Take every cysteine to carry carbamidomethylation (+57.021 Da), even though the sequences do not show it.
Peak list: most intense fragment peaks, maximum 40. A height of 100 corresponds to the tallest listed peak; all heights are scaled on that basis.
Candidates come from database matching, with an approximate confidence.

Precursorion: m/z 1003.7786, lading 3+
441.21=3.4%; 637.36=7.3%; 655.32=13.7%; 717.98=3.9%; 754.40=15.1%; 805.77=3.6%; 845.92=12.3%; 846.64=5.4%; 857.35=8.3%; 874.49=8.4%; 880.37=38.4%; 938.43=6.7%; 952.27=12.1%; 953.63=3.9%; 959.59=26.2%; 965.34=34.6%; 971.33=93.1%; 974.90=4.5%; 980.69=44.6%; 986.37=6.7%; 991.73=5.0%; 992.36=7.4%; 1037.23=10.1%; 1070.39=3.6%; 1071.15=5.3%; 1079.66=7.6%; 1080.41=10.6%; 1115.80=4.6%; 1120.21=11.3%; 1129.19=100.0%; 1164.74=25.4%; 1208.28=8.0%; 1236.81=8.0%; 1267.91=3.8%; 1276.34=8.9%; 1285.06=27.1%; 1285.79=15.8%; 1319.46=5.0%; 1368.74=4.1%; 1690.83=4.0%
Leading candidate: CLS(ph)PGSAPSLGPDGGGGGSGLRAS(ph)PGPGELGK
ID confidence: 80%
Lower-ranked matches: CLS(ph)PGSAPSLGPDGGGGGS(ph)GLRASPGPGELGK (confidence 5%)
Protein match: Transcription factor SOX-10 (Sox10, Q04888) | Taxon: Mus musculus | Measured neutral mass: 3008.314 Da
Peak labels under the best match:
441.21=3.4% b3; 637.36=7.3% ?; 655.32=13.7% b7-H3PO4; 717.98=3.9% ?; 754.40=15.1% y8; 805.77=3.6% y27+++; 845.92=12.3% y19++; 846.64=5.4% ?; 857.35=8.3% y29+++; 874.49=8.4% ?; 880.37=38.4% y30-H3PO4+++; 938.43=6.7% ?; 952.27=12.1% y21++ or b10-H3PO4; 953.63=3.9% ?; 959.59=26.2% ?; 965.34=34.6% ?; 971.33=93.1% p-H3PO4+++; 974.90=4.5% ?; 980.69=44.6% y22++; 986.37=6.7% ?; 991.73=5.0% ?; 992.36=7.4% y10; 1037.23=10.1% y23++; 1070.39=3.6% ?; 1071.15=5.3% ?; 1079.66=7.6% b24-H3PO4++; 1080.41=10.6% y24++ or y25-H3PO4++; 1115.80=4.6% y26-H3PO4++; 1120.21=11.3% y25-H2O++ or b24-NH3++; 1129.19=100.0% y25++; 1164.74=25.4% y26++; 1208.28=8.0% y27++; 1236.81=8.0% ?; 1267.91=3.8% ?; 1276.34=8.9% y29-H2O++; 1285.06=27.1% y29++; 1285.79=15.8% ?; 1319.46=5.0% b13; 1368.74=4.1% y30++; 1690.83=4.0% y19

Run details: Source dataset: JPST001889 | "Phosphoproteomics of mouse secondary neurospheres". The sample is from Mus musculus. Recorded for this sample: material: secondary neurospheres (neural stem cells). Proteolysis was carried out with trypsin. Acquisition was done on LTQ Orbitrap. Low-resolution MS/MS; allow 0.5 m/z on fragment masses.